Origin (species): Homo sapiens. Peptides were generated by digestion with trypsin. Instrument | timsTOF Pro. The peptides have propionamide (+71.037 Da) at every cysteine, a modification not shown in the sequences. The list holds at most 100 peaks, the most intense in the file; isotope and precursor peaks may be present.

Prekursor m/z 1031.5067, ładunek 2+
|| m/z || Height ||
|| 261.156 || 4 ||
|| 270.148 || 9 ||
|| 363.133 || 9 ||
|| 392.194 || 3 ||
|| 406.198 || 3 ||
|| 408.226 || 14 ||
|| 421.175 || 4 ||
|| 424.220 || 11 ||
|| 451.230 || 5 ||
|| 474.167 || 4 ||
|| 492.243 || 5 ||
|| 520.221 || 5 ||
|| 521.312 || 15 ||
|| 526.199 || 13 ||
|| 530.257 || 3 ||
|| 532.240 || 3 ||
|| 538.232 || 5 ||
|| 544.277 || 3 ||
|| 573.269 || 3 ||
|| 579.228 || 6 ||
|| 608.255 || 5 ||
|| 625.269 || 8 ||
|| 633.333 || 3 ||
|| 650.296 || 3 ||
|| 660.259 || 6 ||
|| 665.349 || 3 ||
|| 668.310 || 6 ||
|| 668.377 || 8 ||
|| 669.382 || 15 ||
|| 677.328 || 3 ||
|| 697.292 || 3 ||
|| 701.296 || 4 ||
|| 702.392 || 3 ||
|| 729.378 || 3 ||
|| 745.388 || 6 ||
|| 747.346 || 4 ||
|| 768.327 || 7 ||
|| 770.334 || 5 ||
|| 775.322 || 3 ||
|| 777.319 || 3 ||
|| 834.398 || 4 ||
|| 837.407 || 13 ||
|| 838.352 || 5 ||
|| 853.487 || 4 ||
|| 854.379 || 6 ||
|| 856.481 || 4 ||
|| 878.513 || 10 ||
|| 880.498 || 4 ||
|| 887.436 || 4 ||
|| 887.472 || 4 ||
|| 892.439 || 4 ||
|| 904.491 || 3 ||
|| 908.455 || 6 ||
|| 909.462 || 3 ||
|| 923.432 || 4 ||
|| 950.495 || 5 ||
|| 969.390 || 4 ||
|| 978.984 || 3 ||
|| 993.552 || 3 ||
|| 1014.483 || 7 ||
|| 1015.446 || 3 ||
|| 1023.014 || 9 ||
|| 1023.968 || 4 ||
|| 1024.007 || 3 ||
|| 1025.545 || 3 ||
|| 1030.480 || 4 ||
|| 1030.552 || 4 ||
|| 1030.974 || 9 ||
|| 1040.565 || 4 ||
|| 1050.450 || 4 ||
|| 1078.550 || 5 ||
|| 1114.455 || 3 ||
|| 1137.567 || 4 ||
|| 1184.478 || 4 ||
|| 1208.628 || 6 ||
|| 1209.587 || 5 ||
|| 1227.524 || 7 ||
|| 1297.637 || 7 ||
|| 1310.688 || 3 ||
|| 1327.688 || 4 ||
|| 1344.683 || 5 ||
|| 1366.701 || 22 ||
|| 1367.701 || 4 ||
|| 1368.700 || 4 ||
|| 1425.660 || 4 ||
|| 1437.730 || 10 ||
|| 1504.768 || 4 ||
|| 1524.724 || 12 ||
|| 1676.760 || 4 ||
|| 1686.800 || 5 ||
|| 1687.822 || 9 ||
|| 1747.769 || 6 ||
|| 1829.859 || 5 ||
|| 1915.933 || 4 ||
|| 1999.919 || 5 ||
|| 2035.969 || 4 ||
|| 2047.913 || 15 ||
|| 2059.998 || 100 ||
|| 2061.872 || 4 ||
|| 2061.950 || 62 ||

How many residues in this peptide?
18 residues in total.

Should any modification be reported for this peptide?
No, none to report.

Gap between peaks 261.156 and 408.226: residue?
The interval measures 147.070 and matches phenylalanine (F), residue mass 147.068.

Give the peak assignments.
ion	m/z
y2+ +NK	261.156
y3+ +F	408.226
y4+ +L	521.312
y5+ +F	668.377
y7+ +PI	878.513
y10+ +DTN	1208.628
y12+ +GT	1366.701
y13+ +A	1437.730
y15+ +YS	1687.822
b4+	538.232
b5+ +S	625.269
b8+ +AGT	854.379
b9+ +D	969.390
b11+ +TN	1184.478
b4-H2O+	520.221
y12+ isotope	1367.701
y12+ 2nd isotope	1368.700

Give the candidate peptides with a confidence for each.
VCTYSAGTDTNPIFLFNK (confidence 0.99)

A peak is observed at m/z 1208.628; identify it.
Assignment for m/z 1208.628: y10+, i.e. the last 10 residues (DTNPIFLFNK), charge 1+.

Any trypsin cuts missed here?
No missed sites.

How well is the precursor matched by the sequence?
Against the calculated m/z of 1031.5011, the error is +5.4 ppm.